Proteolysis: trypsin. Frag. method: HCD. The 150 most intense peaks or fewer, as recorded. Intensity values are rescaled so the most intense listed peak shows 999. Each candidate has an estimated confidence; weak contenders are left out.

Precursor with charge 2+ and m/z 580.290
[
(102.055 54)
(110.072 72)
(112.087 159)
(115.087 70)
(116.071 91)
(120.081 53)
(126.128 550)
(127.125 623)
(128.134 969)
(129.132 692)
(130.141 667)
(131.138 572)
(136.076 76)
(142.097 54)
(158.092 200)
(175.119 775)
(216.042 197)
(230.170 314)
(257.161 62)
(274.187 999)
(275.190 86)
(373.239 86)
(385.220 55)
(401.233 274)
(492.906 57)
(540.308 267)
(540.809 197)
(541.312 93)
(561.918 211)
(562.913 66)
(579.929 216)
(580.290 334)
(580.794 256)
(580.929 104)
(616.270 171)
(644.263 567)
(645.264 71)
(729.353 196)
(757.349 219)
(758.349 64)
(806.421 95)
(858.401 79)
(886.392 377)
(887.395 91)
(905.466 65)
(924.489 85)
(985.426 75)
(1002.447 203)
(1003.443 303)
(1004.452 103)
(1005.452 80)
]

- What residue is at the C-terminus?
  Arginine (R).

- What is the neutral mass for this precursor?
  By the relation M = (m/z − 1.00728) × 2, M is 1158.565 Da.

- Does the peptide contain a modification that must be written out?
  Yes, it is modified: a TMT 6/10/11-plex tag on the N-terminus and phosphorylation on Y3.

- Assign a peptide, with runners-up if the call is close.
  [+229.1629]-GNY[+79.9663]IEVR (confidence 99%)

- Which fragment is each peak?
  Imm-E at 102.055, Imm-R-NH3 at 112.087, reporter ion at 126.128, reporter ion at 127.125, reporter ion at 128.134, reporter ion at 129.132, reporter ion at 130.141, reporter ion at 131.138, Imm-Y at 136.076, y1-NH3+ at 158.092, y1+ at 175.119, Imm-Y(ph) at 216.042, intact tag at 230.170, y2-NH3+ at 257.161, y2+ at 274.187, y2+ M+1 at 275.190, a2+ at 373.239, y3-H2O+ at 385.220, b2+ at 401.233, prec++ at 580.290, prec++ M+1 at 580.794, a3+ at 616.270, b3+ at 644.263, b3+ M+1 at 645.264, a4+ at 729.353, b4+ at 757.349, b4+ M+1 at 758.349, a5+ at 858.401, b5+ at 886.392, b5+ M+1 at 887.395

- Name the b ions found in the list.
  b2, b3, b4 and b5.